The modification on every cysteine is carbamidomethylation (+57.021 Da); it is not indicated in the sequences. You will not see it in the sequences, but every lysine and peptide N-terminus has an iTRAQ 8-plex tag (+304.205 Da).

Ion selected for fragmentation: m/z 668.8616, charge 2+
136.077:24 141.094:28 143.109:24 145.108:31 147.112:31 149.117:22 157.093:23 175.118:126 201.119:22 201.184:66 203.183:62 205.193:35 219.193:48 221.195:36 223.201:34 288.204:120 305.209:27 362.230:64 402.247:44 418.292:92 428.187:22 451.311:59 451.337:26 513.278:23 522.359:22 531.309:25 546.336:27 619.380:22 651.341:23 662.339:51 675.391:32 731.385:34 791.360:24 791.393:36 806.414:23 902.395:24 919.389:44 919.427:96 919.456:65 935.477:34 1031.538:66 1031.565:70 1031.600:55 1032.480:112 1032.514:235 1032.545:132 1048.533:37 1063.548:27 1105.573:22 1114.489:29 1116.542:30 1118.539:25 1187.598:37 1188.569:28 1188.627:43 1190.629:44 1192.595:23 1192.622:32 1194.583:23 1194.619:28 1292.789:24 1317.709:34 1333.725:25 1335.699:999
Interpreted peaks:
y1 +R 175.118
y4 +GAV 402.247
y6 +ME 662.339
y7 +E 791.360
y8 +Q 919.427
b1 +L 418.292
b3 +QE 675.391
b5 +ME 935.477
b7 +GA 1063.548
y5-H2O 513.278
y8-NH3 902.395
cleaved tag 305.209
Shortlist: {"LQEMEGAVR": 0.90}
Modifications: only the fixed ones; Chemical formula: C49[13C]7H97N16[15N]O18S; Matched intensity: 16%; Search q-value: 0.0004

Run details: Sample origin: Felis catus. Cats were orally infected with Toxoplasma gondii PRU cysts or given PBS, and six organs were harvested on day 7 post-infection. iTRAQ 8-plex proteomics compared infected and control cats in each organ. Sample details: time: 7 days post-infection. Digestion protease: trypsin. These spectra were measured on TripleTOF 5600.